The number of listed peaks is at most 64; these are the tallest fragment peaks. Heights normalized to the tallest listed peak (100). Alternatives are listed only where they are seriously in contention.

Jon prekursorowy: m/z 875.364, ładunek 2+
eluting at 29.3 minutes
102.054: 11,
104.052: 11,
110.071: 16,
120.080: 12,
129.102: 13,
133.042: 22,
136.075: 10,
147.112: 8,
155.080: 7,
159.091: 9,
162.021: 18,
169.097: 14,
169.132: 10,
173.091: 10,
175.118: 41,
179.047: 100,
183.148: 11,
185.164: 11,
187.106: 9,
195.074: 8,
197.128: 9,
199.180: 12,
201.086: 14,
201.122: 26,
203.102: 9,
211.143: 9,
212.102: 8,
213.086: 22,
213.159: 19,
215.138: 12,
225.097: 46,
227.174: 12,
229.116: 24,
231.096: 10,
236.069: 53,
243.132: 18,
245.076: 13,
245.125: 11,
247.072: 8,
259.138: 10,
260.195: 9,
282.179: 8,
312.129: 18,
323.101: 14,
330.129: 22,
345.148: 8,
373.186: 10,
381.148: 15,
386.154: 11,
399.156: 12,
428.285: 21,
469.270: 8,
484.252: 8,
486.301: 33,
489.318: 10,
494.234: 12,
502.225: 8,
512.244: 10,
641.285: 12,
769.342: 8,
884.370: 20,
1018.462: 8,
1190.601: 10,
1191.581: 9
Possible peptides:
1) SHSSLEQDIDSDLSGC(cam), very strong
Molecular formula: C68H108N20O32S | Monoisotopic mass: 1748.7159 Da | Intensity explained: 37% | Bond coverage: 10 of 15 | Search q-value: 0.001 | Source protein: Annexin (CLF_101908, G7Y6U9) | Residues: 149-164 | Protein's organism: Clonorchis sinensis | Termini: one end was not made by the enzyme | Residues the ladder does not order: S1-H2, I9-L13
Peak identities:
179.047  y1
236.069  y2
323.101  y3
225.097  b2
312.129  b3
399.156  b4
512.244  b5
641.285  b6
769.342  b7
884.370  b8
381.148  b4-H2O
494.234  b5-H2O
484.252  a5
102.054  imm(E)
110.071  imm(H)
133.042  imm(C(cam))

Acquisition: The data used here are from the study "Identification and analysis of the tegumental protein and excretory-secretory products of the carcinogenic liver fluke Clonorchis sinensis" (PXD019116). Species listed for the study: Rattus norvegicus and Clonorchis sinensis. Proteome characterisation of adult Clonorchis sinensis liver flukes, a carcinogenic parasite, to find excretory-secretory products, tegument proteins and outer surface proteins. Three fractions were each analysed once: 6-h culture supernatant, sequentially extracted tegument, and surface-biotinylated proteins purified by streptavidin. Digestion enzyme: trypsin. For these measurements the instrument was LTQ Orbitrap Elite.